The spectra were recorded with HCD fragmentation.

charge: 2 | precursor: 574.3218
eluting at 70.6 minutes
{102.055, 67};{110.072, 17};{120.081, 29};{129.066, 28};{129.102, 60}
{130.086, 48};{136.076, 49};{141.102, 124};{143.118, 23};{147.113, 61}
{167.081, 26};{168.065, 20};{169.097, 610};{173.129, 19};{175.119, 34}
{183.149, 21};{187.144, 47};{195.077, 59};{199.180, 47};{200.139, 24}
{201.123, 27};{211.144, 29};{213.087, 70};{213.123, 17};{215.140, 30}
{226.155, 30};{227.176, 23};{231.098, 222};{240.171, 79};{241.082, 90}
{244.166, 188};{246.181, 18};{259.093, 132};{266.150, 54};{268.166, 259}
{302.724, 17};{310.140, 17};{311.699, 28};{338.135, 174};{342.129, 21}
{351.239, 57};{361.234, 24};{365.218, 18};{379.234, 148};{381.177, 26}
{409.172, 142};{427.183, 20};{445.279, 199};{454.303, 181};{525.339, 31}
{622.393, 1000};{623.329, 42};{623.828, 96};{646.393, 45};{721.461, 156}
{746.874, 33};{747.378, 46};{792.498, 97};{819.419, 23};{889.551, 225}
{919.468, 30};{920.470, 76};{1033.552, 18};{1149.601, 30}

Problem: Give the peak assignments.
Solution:
102.055,a1
129.102,y1-H2O
130.086,y1-NH3
141.102,PA-CO internal
147.113,y1
169.097,PA internal
183.149,PL-CO internal
211.144,PL internal
226.155,y2-H2O
231.098,a2
241.082,b2-H2O
244.166,y2
259.093,b2
266.150,PAP internal
268.166,PAV internal
311.699,y6(2+)
338.135,b3-H2O
361.234,y7(2+)
365.218,PAVP internal
379.234,PAPL internal
409.172,b4-H2O
427.183,b4
445.279,y9(2+)
454.303,y4
525.339,y5
622.393,y6
721.461,y7
792.498,y8
889.551,y9

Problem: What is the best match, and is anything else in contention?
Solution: EEPAVPAPLPK, probability 0.99

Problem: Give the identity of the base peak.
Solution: What appears at m/z 622.393 is y6, namely the last 6 residues (PAPLPK), charge 1+.

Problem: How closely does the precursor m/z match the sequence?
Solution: A theoretical m/z of 574.3215 puts the error at +0.5 ppm.